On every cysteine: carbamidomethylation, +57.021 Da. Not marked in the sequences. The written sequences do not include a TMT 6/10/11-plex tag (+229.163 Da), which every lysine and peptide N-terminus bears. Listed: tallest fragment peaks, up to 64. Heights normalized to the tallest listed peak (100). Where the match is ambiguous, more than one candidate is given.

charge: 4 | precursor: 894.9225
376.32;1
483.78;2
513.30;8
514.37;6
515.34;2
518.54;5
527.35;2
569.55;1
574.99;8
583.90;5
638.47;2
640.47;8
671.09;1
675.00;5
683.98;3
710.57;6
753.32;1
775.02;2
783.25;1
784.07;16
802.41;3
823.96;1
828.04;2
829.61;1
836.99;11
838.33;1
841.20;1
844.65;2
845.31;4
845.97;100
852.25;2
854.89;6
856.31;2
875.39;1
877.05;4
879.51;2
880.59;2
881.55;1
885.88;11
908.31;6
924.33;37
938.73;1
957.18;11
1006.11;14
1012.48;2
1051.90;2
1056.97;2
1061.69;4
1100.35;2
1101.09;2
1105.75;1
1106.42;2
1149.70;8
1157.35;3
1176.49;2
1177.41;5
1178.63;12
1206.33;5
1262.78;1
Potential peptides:
1. GHNEGNQSLISAEPIVVS[Phospho]S[Phospho]DEEGPVEHK (very high, 98%)
Formula: C140[13C]8H238N38[15N]2O58P2
Theoretical neutral mass: 3575.6588 Da
Bonds covered: 7 of 27
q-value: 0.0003
Species: Homo sapiens
Ions assigned: 483.78 (b7^2); 513.30 (y2); 527.35 (b8^2); 574.99 (b9-H2O^2); 583.90 (b9^2); 640.47 (b10^2); 683.98 (b11^2); 784.07 (b13^2); 957.18 (y15-H3PO4^2 or y14^2); 1006.11 (y15^2); 1157.35 (y19-H3PO4^2); 1206.33 (y19^2)

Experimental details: The sample analysed here came from Homo sapiens. Sample details: strain: HEK293T; material: cells; extract: phosphopeptide enrichment (Fe-NTA); fraction: 5. Enzymatic digestion was performed using trypsin. Fragmentation: CID; instrument: Orbitrap Fusion Lumos. Fragment masses are of low resolution, good to about 0.5 m/z.